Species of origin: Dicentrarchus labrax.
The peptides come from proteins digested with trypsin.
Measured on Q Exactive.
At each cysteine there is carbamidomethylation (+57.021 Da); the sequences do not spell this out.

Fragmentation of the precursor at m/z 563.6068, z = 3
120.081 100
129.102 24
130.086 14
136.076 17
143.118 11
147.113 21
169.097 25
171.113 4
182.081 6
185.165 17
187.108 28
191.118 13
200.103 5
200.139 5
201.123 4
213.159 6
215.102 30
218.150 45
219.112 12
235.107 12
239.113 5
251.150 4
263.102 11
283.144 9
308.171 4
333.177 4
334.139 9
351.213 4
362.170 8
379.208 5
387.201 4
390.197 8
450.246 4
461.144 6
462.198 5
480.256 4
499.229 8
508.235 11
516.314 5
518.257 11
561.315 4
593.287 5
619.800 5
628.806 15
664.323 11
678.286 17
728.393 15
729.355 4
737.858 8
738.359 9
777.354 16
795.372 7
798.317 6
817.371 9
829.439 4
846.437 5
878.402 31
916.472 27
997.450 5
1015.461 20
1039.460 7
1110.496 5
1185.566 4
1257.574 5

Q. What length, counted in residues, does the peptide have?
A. 17 amino acid residues.

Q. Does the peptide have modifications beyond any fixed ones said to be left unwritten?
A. No reportable modification.

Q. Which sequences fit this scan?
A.
1) VDFAAGLHTVCGAGDAK, secure, 99%

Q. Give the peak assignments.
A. 120.081 [immonium F] | 129.102 [y1-H2O] | 130.086 [y1-NH3] | 143.118 [internal GL-CO] | 147.113 [y1] | 171.113 [internal GL] | 187.108 [a2] | 191.118 [internal FA-CO] | 200.103 [internal AAG] | 200.139 [y2-H2O] | 201.123 [y2-NH3] | 215.102 [b2] | 218.150 [y2] | 219.112 [internal FA] | 235.107 [internal DF-CO] | 239.113 [internal HT] | 251.150 [internal LH] | 263.102 [internal DF] | 308.171 [internal GLH] | 333.177 [y3] | 334.139 [internal DFA] | 362.170 [b3] | 379.208 [internal AGLH] | 390.197 [y4] | 499.229 [y10-H2O^2+] | 508.235 [y10^2+] | 518.257 [y6] | 593.287 [y12^2+] | 619.800 [y13-H2O^2+] | 628.806 [y13^2+] | 664.323 [y14^2+] | 678.286 [y7] | 737.858 [y15^2+] | 738.359 [y15^2+ 13C] | 777.354 [y8] | 795.372 [y16^2+] | 878.402 [y9] | 997.450 [y10-H2O] | 1015.461 [y10] | 1185.566 [y12]

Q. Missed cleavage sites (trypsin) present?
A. No.

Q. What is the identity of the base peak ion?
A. What appears at m/z 120.081 is immonium F, namely the immonium ion of phenylalanine.

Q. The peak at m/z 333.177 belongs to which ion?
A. The peak at m/z 333.177 is assigned to y3, which represents the last 3 residues (DAK), charge 1+.